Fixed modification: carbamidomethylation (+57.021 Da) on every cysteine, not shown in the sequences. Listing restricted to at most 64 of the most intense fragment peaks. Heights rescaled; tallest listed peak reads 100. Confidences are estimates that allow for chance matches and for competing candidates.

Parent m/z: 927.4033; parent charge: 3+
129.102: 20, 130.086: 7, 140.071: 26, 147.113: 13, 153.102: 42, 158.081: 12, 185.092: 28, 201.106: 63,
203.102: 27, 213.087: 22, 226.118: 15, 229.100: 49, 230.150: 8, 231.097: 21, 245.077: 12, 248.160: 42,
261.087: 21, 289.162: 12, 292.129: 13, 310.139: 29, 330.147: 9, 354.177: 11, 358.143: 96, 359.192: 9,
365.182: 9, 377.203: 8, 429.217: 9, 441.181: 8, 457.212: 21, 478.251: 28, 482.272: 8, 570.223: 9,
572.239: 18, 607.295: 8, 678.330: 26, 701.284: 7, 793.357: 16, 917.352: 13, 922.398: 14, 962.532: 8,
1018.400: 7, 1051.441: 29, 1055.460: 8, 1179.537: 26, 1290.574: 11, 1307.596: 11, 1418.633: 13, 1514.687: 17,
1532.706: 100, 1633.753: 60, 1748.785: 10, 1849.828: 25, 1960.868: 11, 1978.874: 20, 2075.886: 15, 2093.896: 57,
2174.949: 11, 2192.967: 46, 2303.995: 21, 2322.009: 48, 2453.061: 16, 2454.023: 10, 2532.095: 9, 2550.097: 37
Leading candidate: ETPMEVDETDTPQQKEEDAETETK
Estimated probability: 0.99
Also possible: -
Modifications: none
Molecular formula: C112H178N28O52S
Calculated monoisotopic mass: 2779.1866 Da
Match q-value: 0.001
Precursor neutral mass: 2779.188 Da
Peak identities:
y1-H2O: 129.102
y1-NH3: 130.086
y1: 147.113
int(PM-CO): 201.106
a2: 203.102
b2-H2O: 213.087
int(PQ): 226.118
int(PM): 229.100
y2-H2O: 230.150
b2: 231.097
int(DE): 245.077
y2: 248.160
b3-H2O: 310.139
int(TPM): 330.147
int(PQQ): 354.177
int(PME): 358.143
y3-H2O: 359.192
y3: 377.203
b4-H2O: 441.181
int(PMEV): 457.212
y4: 478.251
int(PQQK): 482.272
b5-H2O: 570.223
int(PMEVD): 572.239
y5: 607.295
y6: 678.330
int(PMEVDE): 701.284
y7: 793.357
y8: 922.398
y9: 1051.441
y10: 1179.537
y11-NH3: 1290.574
y11: 1307.596
y12-NH3: 1418.633
y13-H2O: 1514.687
y13: 1532.706
y14: 1633.753
y15: 1748.785
y16: 1849.828
y17-H2O: 1960.868
y17: 1978.874
y18-H2O: 2075.886
y18: 2093.896
y19-H2O: 2174.949
y19: 2192.967
y20-H2O: 2303.995
y20: 2322.009
y21: 2453.061
y22-H2O: 2532.095
y22: 2550.097

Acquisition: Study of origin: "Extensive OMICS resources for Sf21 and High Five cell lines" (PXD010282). The study covers Spodoptera frugiperda and Trichoplusia ni. Sample details: strain: Sf21; material: cells; extract: tryptic peptides, high pH reversed-phase prefractionated; method: MaxQuant Andromeda peak list, HCD FTMS. Enzyme used for proteolysis: trypsin. Charge deconvolution was applied to those fragments whose charge was readable.